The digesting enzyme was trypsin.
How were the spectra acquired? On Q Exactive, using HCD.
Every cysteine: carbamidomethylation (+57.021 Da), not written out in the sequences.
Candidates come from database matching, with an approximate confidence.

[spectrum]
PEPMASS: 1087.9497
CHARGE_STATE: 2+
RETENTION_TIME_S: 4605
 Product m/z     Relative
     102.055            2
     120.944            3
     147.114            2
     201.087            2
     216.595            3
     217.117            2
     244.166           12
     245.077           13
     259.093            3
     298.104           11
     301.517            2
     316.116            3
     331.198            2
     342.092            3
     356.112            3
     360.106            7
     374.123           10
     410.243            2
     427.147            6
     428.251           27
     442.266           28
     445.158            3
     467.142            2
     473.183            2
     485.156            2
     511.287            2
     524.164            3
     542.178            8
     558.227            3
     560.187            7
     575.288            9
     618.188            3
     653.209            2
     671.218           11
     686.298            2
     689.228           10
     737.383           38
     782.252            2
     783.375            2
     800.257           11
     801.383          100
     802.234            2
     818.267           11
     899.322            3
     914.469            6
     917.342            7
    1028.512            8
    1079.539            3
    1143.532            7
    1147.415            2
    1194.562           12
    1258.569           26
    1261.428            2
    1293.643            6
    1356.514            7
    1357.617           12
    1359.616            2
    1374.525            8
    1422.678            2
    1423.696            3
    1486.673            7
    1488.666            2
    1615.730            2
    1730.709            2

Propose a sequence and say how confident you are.
EADEDEEVDDNIPEM[Oxidation]PSPK
Conf.: 0.99

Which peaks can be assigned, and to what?
147.11	y1
244.17	y2
331.20	y3
428.25	y4
575.29	y5
801.38	y7
914.47	y8
1028.51	y9
1143.53	y10
1258.57	y11
1357.62	y12
1486.67	y13
1615.73	y14
201.09	b2
316.12	b3
445.16	b4
560.19	b5
689.23	b6
818.27	b7
917.34	b8
1261.43	b11
1374.53	b12
410.24	y4-H2O
511.29	y5-CH4SO
737.38	y7-CH4SO
783.38	y7-H2O
1079.54	y10-CH4SO
1194.56	y11-CH4SO
1293.64	y12-CH4SO
1422.68	y13-CH4SO
298.10	b3-H2O
427.15	b4-H2O
542.18	b5-H2O
671.22	b6-H2O
800.26	b7-H2O
899.32	b8-H2O
1356.51	b12-H2O
102.06	a1
245.08	int(DE)
259.09	int(EE)
342.09	int(DED-H2O)
356.11	int(EDE-H2O)
360.11	int(DED)
374.12	int(EDE)
558.23	int(PEM[Oxidation]PS)

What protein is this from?
DNA (cytosine-5)-methyltransferase 1 (DNMT1, Q92072, Gallus gallus), residues 610 to 628.

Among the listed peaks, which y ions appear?
y1, y2, y3, y4, y5, y7, y8, y9, y10, y11, y12, y13 and y14.